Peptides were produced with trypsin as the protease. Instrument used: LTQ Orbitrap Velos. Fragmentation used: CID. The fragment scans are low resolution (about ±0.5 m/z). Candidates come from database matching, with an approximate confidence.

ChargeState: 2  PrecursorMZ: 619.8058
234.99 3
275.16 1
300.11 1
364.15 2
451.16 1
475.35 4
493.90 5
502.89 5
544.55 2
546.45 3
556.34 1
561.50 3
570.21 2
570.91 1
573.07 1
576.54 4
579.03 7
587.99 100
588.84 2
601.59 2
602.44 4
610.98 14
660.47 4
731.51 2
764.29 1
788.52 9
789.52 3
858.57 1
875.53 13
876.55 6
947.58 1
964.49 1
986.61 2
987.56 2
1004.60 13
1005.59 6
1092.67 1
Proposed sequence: SM[Oxidation]ESGANASLKK
How sure: 0.99
Modifications: oxidation on M2 | Chemical formula: C49H87N15O20S | Monoisotopic mass: 1237.5973 Da | Mass error: -0.2 ppm | Explained intensity: 43% | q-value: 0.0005 | Order taken from the database: S9-L10
Assignments: 610.98 (prec-18^2+), 1004.60 (y_10), 875.53 (y_9), 788.52 (y_8), 1005.59 (y_10 M+1), 876.55 (y_9 M+1), 502.89 (y_10^2+), 493.90 (y_10-18^2+), 576.54 (y_11^2+), 475.35 (y_4), 660.47 (y_6), 546.45 (y_5), 789.52 (y_8 M+1), 234.99 (b_2), 731.51 (y_7), 364.15 (b_3), 986.61 (y_10-18), 451.16 (b_4), 964.49 (b_10), 764.29 (b_8)